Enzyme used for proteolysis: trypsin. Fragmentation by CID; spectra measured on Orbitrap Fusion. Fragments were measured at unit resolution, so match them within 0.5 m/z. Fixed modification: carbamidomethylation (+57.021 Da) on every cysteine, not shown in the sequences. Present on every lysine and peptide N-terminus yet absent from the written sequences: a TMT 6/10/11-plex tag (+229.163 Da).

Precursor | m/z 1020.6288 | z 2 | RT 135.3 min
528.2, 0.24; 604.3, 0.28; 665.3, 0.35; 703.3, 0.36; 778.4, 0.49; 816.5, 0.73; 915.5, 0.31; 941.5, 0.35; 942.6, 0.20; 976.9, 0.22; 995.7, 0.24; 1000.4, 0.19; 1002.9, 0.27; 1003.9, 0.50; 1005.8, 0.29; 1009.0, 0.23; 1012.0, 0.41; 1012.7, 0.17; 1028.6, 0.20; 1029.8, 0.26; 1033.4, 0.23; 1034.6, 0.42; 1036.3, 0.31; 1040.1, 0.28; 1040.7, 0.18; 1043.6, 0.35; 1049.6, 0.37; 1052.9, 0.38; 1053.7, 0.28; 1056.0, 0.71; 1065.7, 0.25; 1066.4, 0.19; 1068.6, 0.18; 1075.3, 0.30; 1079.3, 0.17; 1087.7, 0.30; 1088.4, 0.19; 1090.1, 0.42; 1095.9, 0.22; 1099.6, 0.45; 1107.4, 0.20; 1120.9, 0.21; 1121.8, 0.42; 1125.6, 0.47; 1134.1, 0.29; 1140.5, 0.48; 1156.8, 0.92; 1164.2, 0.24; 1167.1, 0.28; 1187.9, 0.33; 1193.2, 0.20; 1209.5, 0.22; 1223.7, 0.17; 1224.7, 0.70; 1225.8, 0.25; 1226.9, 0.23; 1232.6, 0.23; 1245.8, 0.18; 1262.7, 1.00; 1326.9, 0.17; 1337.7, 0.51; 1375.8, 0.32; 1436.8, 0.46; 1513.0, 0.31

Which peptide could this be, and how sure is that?
GLQHLYALVLVNNK
Conf.: probable, 90%
Competing matches: none in contention

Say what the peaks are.
528.2 b3; 604.3 y3; 665.3 b4; 703.3 y4; 778.4 b5; 816.5 y5; 915.5 y6; 941.5 b6; 942.6 b6 13C; 1028.6 y7; 1099.6 y8; 1125.6 b8; 1224.7 b9; 1225.8 b9 13C; 1262.7 y9; 1337.7 b10; 1375.8 y10; 1436.8 b11; 1513.0 y11

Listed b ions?
b3, b4, b5, b6, b8, b9, b10 and b11.

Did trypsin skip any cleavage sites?
No missed sites.

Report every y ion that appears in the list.
y3, y4, y5, y6, y7, y8, y9, y10 and y11.

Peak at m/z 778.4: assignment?
m/z 778.4 = b5; the first 5 residues (GLQHL), charge 1+.